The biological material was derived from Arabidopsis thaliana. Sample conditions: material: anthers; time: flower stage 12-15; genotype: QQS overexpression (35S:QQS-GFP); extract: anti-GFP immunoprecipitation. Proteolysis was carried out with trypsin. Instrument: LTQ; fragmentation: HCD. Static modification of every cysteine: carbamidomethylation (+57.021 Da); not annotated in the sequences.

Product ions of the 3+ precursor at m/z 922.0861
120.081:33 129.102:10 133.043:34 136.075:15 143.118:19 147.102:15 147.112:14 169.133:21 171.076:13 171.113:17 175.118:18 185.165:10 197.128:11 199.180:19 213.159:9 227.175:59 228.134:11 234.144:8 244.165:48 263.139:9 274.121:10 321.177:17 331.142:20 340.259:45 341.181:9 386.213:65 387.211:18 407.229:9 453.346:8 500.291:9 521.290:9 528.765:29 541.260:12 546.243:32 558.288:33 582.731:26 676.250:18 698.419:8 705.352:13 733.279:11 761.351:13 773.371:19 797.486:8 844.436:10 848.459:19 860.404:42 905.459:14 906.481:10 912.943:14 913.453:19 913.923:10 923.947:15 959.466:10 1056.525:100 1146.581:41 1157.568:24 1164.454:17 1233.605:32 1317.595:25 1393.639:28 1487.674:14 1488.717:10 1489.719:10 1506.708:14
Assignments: y1+ +R (175.118); y3+ +PN (386.213); y4+ +C (546.243); y6+ +NL (773.371); y7+ +S (860.404); y8+ +V (959.466); y9+ +P (1056.525); y9++ (528.765); y10+ +T (1157.568); y11+ +C (1317.595); b2+ +VA (171.113); b3+ +C (331.142); b6+ +CGQ (676.250); b7+ +G (733.279); b11+ (1164.454); a2+ (143.118); GIG internal (228.134); immonium C(cam) (133.043); immonium Y (136.075)
Hits:
  VACCGQGPYNGIGLCTPVSNLCPNR, near certain
Precursor error: +0.6 ppm
Intensity explained: 40%
Neutral mass: 2763.236 Da
Residues the ladder does not order: V1-A2, C4-Q6, P8-G11, I12-L14, N20-L21, P23-N24